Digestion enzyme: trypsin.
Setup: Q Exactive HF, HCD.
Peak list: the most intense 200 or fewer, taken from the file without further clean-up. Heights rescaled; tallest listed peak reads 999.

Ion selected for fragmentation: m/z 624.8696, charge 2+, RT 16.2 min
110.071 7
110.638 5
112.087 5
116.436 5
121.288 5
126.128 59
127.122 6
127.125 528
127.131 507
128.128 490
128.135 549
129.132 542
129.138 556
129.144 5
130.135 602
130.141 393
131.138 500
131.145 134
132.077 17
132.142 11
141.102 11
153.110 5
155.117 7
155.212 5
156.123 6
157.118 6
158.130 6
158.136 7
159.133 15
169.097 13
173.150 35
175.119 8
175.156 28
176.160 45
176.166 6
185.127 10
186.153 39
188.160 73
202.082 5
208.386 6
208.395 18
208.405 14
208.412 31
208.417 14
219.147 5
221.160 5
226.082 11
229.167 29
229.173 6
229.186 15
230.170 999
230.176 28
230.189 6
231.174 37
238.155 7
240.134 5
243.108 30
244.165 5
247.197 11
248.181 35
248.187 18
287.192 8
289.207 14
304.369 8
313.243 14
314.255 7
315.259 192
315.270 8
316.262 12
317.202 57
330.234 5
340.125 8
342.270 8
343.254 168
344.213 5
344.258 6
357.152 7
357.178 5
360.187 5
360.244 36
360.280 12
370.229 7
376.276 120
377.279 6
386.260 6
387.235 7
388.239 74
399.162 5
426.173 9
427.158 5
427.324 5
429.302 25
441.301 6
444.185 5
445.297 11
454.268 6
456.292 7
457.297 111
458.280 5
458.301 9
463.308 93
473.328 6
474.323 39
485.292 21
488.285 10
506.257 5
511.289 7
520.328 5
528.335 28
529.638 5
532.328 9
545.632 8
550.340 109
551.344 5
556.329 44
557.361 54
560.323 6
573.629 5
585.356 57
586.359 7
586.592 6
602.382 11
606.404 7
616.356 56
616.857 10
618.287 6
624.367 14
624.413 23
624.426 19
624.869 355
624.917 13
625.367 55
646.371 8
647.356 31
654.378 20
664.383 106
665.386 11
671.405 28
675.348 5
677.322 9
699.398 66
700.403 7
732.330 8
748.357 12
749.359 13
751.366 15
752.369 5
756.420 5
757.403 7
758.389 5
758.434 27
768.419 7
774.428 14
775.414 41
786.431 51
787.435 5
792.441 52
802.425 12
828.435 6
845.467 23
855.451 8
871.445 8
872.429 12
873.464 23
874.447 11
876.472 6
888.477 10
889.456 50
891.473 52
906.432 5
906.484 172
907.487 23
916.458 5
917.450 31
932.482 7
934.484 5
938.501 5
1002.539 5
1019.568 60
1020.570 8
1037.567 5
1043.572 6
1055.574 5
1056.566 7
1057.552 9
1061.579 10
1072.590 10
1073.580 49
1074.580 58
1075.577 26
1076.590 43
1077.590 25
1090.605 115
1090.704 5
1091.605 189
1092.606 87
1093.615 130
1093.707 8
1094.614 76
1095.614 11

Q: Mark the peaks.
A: y1+ at 376.276; y2+ at 463.308; y3+ at 550.340; y4+ at 664.383; y5+ at 792.441; y6+ at 906.484; b1+ at 343.254; b2+ at 457.297; b3+ at 585.356; b4+ at 699.398; b5+ at 786.431; b6+ at 873.464; y2-H2O+ at 445.297; y3-H2O+ at 532.328; y4-H2O+ at 646.371; y4-NH3+ at 647.356; y5-H2O+ at 774.428; y5-NH3+ at 775.414; y6-H2O+ at 888.477; y6-NH3+ at 889.456; b5-H2O+ at 768.419; b6-H2O+ at 855.451; a1+ at 315.259; a2+ at 429.302; a3+ at 557.361; a4+ at 671.405; a5+ at 758.434; a6+ at 845.467; p-NH3++ at 616.356; p++ at 624.869; internal-NQN at 357.152; internal-NQNS at 444.185; cleaved tag at 230.170; reporter ion at 126.128; reporter ion at 127.122; reporter ion at 127.125; reporter ion at 127.131; reporter ion at 128.128; reporter ion at 128.135; reporter ion at 129.132; reporter ion at 129.138; reporter ion at 129.144; reporter ion at 130.135; reporter ion at 130.141; reporter ion at 131.138; reporter ion at 131.145; reporter ion iso1 at 132.142; cleaved tag iso1 at 231.174; a1+ iso1 at 316.262; b1+ iso1 at 344.258; y1+ iso1 at 377.279; b2+ iso1 at 458.301; y3+ iso1 at 551.344; b3+ iso1 at 586.359; p-NH3++ iso1 at 616.857; p++ iso1 at 625.367; y4+ iso1 at 665.386; b4+ iso1 at 700.403; b5+ iso1 at 787.435; y6+ iso1 at 907.487

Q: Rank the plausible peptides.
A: [TMT6plex]-INQNSSK[TMT6plex]
Estimated probability: 0.99

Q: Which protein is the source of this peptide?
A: tRNA (guanine(6)-N(2))-methyltransferase THUMP3 (THUMPD3, Q9BV44), residues 149 to 155.

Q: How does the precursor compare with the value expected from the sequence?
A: With a calculated m/z of 624.8692, the error comes to +0.6 ppm.

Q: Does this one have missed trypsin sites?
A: No site was missed.